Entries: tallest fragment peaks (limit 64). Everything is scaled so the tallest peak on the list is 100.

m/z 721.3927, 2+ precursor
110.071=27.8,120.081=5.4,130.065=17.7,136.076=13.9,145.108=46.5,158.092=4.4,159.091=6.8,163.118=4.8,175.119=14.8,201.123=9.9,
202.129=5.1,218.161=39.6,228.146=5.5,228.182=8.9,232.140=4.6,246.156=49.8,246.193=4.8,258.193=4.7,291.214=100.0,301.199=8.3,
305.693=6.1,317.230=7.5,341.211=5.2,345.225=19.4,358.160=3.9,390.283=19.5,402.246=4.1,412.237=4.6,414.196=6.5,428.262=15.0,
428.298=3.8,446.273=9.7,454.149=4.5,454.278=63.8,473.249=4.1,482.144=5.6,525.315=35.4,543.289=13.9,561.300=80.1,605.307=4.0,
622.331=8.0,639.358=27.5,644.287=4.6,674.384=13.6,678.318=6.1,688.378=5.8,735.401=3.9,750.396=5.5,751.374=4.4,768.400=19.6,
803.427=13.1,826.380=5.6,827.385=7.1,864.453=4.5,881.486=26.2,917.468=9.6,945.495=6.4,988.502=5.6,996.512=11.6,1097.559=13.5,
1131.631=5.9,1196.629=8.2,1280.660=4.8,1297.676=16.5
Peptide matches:
1. [iTRAQ4plex]-TVTDLENAYK[iTRAQ4plex] - high
Theoretical neutral mass: 1440.7704 Da
Mass error: +0.3 ppm
Share of listed intensity explained: 72%
Bonds covered: 9 of 9
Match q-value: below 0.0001
Protein match: Beta-hexosaminidase subunit beta (Hexb, P20060)
Position in protein: 497-506
Organism: Mus musculus
Observed mass: 1440.771 Da
Order not shown by the fragments: none
Annotation: 291.214 y1, 454.278 y2, 525.315 y3, 639.358 y4, 768.400 y5, 881.486 y6, 996.512 y7, 1097.559 y8, 1196.629 y9, 246.156 b1, 345.225 b2, 446.273 b3, 561.300 b4, 674.384 b5, 803.427 b6, 917.468 b7, 988.502 b8, 622.331 y4-NH3, 750.396 y5-H2O, 751.374 y5-NH3, 864.453 y6-NH3, 428.262 b3-H2O, 543.289 b4-H2O, 218.161 a1, 317.230 a2, 201.123 internal-VT, 358.160 internal-DLE, 136.076 imm. Y, 145.108 cleaved tag

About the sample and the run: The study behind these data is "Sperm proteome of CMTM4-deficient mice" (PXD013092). Derived from Mus musculus. Sample conditions: material: sperm; itraq mix: Cmtm4 knockout and wild type. Digestion protease: trypsin. MS instrument: Q Exactive.